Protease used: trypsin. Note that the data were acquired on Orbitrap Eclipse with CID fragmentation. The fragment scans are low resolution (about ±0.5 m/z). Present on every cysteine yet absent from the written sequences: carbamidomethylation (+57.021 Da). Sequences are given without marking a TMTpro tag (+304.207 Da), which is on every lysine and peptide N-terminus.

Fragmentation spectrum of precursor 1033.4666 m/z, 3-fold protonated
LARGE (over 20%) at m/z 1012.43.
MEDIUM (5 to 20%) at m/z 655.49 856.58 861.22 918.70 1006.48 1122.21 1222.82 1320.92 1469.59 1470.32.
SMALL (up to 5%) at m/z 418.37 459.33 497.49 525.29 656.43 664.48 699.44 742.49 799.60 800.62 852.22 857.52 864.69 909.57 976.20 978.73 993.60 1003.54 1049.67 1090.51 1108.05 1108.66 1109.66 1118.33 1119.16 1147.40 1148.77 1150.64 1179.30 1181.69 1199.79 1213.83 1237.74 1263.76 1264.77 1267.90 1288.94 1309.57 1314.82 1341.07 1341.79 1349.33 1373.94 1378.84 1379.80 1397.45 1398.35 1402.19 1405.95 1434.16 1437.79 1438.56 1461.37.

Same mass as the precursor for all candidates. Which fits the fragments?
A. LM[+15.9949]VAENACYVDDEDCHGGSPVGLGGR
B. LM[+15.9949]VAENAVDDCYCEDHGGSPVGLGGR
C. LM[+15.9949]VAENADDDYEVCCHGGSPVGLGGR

Answer: B (LM[+15.9949]VAENAVDDCYCEDHGGSPVGLGGR). Counting the matched b and y ions gives 25 for A, 33 for B and 23 for C.

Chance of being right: 0.99
Assignments:
459.33	y5
655.49	y7 +PV
799.60	y9 +GS
856.58	y10 +G
993.60	y11 +H
497.49	y11++
1108.66	y12 +D
1237.74	y13 +E
861.22	y16++ +CYC
918.70	y17++ +D
976.20	y18++ +D
1148.77	b8
1263.76	b9 +D
1378.84	b10 +D
1122.21	b16++
1150.64	b17++ +G
1179.30	b18++ +G
1222.82	b19++ +S
1320.92	b21++ +PV
1405.95	b23++ +GL
656.43	y7 M+1
800.62	y9 M+1
857.52	y10 M+1
1109.66	y12 M+1
1264.77	b9 M+1
1379.80	b10 M+1